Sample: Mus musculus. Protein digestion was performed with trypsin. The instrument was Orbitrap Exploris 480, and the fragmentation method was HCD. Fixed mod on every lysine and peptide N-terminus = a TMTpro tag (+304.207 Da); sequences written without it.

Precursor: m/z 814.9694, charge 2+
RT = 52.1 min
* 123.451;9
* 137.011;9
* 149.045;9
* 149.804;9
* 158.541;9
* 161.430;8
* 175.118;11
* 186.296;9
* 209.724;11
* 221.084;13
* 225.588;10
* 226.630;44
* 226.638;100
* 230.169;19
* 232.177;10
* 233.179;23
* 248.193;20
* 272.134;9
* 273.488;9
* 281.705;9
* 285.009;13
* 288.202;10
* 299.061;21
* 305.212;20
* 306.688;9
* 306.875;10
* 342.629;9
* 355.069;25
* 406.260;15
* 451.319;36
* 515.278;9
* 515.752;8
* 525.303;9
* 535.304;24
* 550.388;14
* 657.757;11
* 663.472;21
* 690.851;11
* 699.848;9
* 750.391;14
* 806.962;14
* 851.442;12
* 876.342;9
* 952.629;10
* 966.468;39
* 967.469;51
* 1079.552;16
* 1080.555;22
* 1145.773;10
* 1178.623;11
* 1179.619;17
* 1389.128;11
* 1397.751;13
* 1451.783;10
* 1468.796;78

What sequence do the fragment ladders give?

The precursor ion (m/z 814.9694, charge 2+) has a neutral mass of 1627.924 Da.

Starting from water plus a proton (19.018), the y series reads from the C-terminus:
y1 451.319: +432.301 = K(+304.21)
y2 550.388: +99.069 = V
y3 663.472: +113.084 = L/I
Beyond the last y ion, up to the whole peptide (MH+): 965.46 = residues not identified by this step

b series | from N-terminus | start H+ (1.007):
b1 406.260: +405.253 = T with the terminal +304.21
b2 535.304: +129.044 = E
b4 750.391: +215.087 = a mass that would fit N + T, or Q + S
b5 851.442: +101.051 = T
b6 966.468: +115.026 = D
b7 1079.552: +113.084 = L/I
b8 1178.623: +99.071 = V
Between the last b ion and the whole peptide (MH+ - H2O): 432.30 = K(+304.21)

The steps fix TE<gap 215.087>TDLVK, where a mass stands for residues that they leave open. Each L may be isoleucine.

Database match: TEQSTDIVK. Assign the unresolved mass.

215.087 = QS (calculated 215.091)
The whole peptide comes to 1627.928 Da, against 1627.924 measured.

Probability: 99%
Labelled peaks:
451.319 y1
550.388 y2
663.472 y3
406.260 b1
535.304 b2
750.391 b4
851.442 b5
966.468 b6
1079.552 b7
1178.623 b8
305.212 tag ion